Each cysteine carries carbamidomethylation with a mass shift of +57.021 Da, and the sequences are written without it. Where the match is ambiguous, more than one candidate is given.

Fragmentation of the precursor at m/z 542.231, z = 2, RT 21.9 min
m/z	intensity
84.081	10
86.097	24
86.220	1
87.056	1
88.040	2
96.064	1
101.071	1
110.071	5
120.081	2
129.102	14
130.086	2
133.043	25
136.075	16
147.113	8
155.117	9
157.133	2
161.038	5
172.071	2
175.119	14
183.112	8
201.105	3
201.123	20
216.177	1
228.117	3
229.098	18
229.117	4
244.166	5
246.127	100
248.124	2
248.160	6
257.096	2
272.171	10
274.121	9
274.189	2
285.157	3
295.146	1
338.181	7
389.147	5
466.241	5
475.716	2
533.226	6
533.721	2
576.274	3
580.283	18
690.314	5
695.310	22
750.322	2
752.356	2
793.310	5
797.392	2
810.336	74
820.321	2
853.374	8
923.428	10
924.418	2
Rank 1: CLDDNQYR, probability 0.99
Mods: only the fixed ones
Elemental formula: C43H66N14O17S
Calculated monoisotopic mass: 1082.4451 Da
Residues whose order the peaks leave open: none
Peak identities:
- imm(L/I), 86.097
- imm(N), 87.056
- imm(D), 88.040
- imm(Q), 101.071
- a1, 133.043
- imm(Y), 136.075
- y1, 175.119
- int(LD-CO), 201.123
- int(LD), 229.117
- a2, 246.127
- b2, 274.121
- y2, 338.181
- b3, 389.147
- y3, 466.241
- p-H2O++, 533.226
- p-NH3++, 533.721
- y4, 580.283
- y5, 695.310
- y6-NH3, 793.310
- y6, 810.336
- y7, 923.428

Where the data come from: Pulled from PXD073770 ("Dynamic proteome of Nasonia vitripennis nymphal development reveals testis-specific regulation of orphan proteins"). Organism: Nasonia vitripennis. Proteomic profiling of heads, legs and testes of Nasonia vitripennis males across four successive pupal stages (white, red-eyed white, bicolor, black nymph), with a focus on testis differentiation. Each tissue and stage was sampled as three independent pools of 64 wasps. Proteins were subjected to digestion with trypsin. Data acquired on Q Exactive HF.